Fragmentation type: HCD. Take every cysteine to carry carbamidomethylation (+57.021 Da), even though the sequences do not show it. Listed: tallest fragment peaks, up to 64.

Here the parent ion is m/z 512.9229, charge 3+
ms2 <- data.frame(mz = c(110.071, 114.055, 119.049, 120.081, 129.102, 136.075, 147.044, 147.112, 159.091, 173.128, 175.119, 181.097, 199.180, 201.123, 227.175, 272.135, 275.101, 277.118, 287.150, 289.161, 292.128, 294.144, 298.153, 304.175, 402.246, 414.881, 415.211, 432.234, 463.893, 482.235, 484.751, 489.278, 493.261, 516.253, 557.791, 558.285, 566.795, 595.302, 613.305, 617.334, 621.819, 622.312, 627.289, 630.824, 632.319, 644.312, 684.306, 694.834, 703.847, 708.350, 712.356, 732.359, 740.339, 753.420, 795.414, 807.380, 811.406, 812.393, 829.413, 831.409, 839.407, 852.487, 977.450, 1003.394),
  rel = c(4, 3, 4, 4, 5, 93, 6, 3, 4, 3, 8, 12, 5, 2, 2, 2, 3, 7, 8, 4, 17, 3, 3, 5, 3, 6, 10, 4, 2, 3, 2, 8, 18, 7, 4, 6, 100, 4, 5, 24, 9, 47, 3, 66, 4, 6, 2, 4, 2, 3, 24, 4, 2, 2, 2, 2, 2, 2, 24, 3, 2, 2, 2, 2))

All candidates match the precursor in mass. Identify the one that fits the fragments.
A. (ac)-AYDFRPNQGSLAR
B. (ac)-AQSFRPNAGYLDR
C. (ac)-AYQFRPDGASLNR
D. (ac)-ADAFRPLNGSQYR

C

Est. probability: 99%
Peaks accounted for: b1 (114.055), immonium F (120.081), immonium Y (136.075), int(SL-CO) (173.128), y1 (175.119), int(SL) (201.123), y2-NH3 (272.135), b2 (277.118), y2 (289.161), int(YQ) (292.128), int(FR) (304.175), y3 (402.246), y8++ (415.211), int(QFR) (432.234), y9-NH3++ (484.751), y4 (489.278), y9++ (493.261), int(FRPD) (516.253), y10-H2O++ (557.791), y10-NH3++ (558.285), y10++ (566.795), y6 (617.334), y11-H2O++ (621.819), y11-NH3++ (622.312), y11++ (630.824), y12-NH3++ (703.847), b5 (708.350), y12++ (712.356), y7 (732.359), y8-H2O (811.406), y8-NH3 (812.393), y8 (829.413), b8 (977.450)